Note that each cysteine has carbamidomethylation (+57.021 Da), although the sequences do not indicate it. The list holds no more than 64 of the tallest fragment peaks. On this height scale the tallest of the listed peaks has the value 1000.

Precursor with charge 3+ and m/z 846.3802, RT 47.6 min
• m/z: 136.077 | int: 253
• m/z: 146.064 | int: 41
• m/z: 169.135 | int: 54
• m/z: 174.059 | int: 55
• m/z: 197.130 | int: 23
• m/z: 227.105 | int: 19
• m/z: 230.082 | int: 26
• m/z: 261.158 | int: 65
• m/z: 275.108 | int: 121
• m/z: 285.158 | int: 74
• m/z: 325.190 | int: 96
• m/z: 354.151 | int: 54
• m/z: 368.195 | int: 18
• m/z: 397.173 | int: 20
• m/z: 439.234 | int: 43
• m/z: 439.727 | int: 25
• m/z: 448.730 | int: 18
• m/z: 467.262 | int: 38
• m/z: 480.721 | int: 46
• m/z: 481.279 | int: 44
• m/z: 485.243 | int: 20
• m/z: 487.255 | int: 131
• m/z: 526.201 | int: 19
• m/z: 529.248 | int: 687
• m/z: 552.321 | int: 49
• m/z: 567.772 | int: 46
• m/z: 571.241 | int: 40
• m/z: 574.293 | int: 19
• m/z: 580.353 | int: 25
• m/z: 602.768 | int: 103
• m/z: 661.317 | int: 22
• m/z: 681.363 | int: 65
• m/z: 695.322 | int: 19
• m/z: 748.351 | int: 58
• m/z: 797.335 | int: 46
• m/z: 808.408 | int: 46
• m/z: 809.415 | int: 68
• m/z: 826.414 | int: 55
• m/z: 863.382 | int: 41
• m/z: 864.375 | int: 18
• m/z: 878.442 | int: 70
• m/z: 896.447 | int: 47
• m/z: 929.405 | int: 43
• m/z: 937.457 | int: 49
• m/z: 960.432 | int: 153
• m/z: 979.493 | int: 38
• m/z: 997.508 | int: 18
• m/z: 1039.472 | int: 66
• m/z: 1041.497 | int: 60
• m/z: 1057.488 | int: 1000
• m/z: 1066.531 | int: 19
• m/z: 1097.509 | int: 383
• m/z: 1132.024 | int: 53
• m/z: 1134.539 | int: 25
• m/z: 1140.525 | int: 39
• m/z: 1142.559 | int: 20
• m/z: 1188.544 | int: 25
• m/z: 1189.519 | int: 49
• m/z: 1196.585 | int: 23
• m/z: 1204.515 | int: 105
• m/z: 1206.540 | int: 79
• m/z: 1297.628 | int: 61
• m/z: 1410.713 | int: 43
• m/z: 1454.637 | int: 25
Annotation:
136.077: imm(Y)
146.064: a1
169.135: int. PV-CO
174.059: b1
197.130: int. PV
227.105: int. PE
261.158: y2
275.108: b2
325.190: int. PVQ
354.151: b3-H2O
397.173: int. PPDS
439.234: int. PVQN
480.721: y9^2+
487.255: y4
526.201: int. QSYM[Oxidation]
529.248: y10^2+
552.321: int. PVQNL
571.241: int. PPDSSS
574.293: y5
602.768: y11^2+
661.317: y6
681.363: int. PVQNLE
695.322: b6-H2O
748.351: y7
808.408: b7-H2O
826.414: b7
863.382: y8
937.457: b8-H2O
960.432: y9
1039.472: y10-H2O
1057.488: y10
1132.024: y20^2+
1140.525: y11-CH4SO
1204.515: y11
1454.637: y13
Interpretation: [Acetyl]-MTPVQNLEQSYM[Oxidation]PPDSSSPENK - secure
Monoisotopic mass: 2536.1098 Da
Precursor mass error: +3.5 ppm
Bonds covered: 13 of 21
Source protein: Interleukin-1 receptor-associated kinase 4 (IRAK4, Q9NWZ3)
Position in protein: 135-156
Species: Homo sapiens

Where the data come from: Sample from Homo sapiens. Ions fragmented via HCD.